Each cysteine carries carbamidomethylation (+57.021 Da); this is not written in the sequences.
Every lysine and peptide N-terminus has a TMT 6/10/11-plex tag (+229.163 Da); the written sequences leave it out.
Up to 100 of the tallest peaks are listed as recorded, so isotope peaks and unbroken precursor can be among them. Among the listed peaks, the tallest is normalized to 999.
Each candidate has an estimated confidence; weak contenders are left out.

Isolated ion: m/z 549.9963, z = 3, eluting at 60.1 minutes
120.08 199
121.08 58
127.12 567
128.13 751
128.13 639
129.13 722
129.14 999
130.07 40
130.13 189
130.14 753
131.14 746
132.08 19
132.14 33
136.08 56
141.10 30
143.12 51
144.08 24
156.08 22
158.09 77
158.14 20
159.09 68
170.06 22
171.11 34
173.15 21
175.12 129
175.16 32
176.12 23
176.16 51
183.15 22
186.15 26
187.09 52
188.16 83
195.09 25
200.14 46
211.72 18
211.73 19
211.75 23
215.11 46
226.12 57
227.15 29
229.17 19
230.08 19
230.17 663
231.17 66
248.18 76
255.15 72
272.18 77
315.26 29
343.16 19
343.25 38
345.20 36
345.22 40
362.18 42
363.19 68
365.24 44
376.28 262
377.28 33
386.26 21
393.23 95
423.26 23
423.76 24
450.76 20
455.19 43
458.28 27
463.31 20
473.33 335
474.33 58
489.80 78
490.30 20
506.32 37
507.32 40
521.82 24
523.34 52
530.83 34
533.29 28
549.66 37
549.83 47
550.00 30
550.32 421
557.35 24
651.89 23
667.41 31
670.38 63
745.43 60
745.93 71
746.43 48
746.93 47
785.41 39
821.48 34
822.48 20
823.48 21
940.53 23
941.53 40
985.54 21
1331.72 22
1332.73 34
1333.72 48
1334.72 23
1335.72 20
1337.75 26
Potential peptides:
* YIKDYMK (almost certain, 99%)
Calculated mass: 1646.9674 Da | Error: -0.2 ppm | Share of listed intensity explained: 65% | Bonds covered: 6 of 6 | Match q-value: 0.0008 | From protein: Translationally-controlled tumor protein (Tpt1, P63028) | Order taken from the database: none
What each peak is:
* 376.28 = y1
* 507.32 = y2
* 670.38 = y3
* 785.41 = y4
* 393.23 = b1
* 506.32 = b2
* 489.80 = b4^2+
* 365.24 = a1
* 550.00 = precursor^3+
* 136.08 = imm(Y)
* 230.17 = whole tag
* 127.12 = reporter
* 128.13 = reporter
* 128.13 = reporter
* 129.13 = reporter
* 129.14 = reporter
* 130.13 = reporter
* 130.14 = reporter
* 131.14 = reporter
* 132.14 = reporter M+1
* 231.17 = whole tag M+1
* 377.28 = y1 M+1
* 490.30 = b4^2+ M+1

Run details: Biological source: Mus musculus. Experimental condition: material: liver. The digest was prepared with trypsin. Instrument | Q Exactive HF.